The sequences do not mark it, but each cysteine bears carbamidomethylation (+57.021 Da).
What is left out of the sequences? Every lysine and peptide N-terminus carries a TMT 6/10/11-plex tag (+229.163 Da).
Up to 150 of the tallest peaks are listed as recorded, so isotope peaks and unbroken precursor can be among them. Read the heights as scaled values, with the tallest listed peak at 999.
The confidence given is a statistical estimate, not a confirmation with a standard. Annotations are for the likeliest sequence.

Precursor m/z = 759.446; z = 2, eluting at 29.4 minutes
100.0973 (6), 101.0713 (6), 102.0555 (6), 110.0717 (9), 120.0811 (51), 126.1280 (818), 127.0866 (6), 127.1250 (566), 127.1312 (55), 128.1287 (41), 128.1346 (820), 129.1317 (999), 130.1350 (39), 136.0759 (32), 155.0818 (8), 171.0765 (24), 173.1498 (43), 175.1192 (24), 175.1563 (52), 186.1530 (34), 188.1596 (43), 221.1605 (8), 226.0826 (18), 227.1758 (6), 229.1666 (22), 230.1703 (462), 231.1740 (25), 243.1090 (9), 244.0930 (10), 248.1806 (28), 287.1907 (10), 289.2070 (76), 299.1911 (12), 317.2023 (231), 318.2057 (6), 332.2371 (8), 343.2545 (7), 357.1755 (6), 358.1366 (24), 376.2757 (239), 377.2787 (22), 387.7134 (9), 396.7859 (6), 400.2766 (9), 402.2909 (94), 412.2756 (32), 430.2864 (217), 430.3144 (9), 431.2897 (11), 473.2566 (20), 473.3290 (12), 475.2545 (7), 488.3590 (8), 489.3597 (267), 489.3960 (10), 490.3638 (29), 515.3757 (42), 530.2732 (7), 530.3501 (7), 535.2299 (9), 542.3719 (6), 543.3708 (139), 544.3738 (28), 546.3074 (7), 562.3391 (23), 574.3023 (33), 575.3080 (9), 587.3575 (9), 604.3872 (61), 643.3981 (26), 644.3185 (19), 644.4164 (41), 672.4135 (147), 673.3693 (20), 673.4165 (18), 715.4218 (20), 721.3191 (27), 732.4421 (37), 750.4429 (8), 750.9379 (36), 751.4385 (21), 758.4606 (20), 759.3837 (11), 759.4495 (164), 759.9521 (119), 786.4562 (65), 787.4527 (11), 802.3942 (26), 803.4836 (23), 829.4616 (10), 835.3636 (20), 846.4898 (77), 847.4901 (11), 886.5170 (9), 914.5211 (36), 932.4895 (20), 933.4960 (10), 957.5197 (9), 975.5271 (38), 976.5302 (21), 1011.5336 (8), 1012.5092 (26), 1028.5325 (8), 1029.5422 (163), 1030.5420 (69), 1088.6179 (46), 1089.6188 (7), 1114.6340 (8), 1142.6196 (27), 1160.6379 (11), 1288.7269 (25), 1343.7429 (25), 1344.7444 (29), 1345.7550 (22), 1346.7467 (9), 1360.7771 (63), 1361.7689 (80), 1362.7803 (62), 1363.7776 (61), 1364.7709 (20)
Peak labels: 101.0713: Q immonium; 102.0555: E immonium; 126.1280: reporter; 127.1250: reporter; 127.1312: reporter; 128.1287: reporter; 128.1346: reporter; 129.1317: reporter; 130.1350: reporter; 226.0826: internal EN-H2O; 227.1758: internal LL; 230.1703: whole tag; 231.1740: whole tag iso1; 243.1090: internal NQ; 244.0930: internal EN; 289.2070: a1; 317.2023: b1; 318.2057: b1 iso1; 357.1755: internal LEN; 358.1366: internal NQD; 376.2757: y1; 377.2787: y1 iso1; 402.2909: a2; 412.2756: b2-H2O; 430.2864: b2; 431.2897: b2 iso1; 489.3597: y2; 490.3638: y2 iso1; 515.3757: a3; 543.3708: b3; 544.3738: b3 iso1; 587.3575: y3-NH3; 604.3872: y3; 644.4164: a4; 672.4135: b4; 673.4165: b4 iso1; 715.4218: y4-NH3; 732.4421: y4; 750.4429: p-H2O 2+; 750.9379: p-NH3 2+; 751.4385: p-NH3 2+ iso1; 758.4606: a5; 759.4495: p 2+; 759.9521: p 2+ iso1; 786.4562: b5; 787.4527: b5 iso1; 829.4616: y5-NH3; 846.4898: y5; 847.4901: y5 iso1; 886.5170: a6; 914.5211: b6; 957.5197: y6-H2O; 975.5271: y6; 976.5302: y6 iso1; 1011.5336: b7-H2O; 1012.5092: b7-NH3; 1029.5422: b7; 1030.5420: b7 iso1; 1088.6179: y7; 1089.6188: y7 iso1; 1114.6340: a8; 1142.6196: b8
Match: SLLENQDIK (99%)
Formula: C61[13C]8H118N14[15N]2O21; Share of listed intensity explained: 84%; From protein: Keratin 94 (krt94, Q05AL9); Position in protein: 398-406; Taxon: Danio rerio; Neutral mass: 1516.877 Da; Residues whose order the peaks leave open: none

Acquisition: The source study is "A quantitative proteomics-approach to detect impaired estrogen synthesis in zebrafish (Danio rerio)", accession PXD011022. Organism: Danio rerio. Recorded for this sample: material: testis; time: 21 days exposure. The protease here was trypsin. MS instrument: Q Exactive.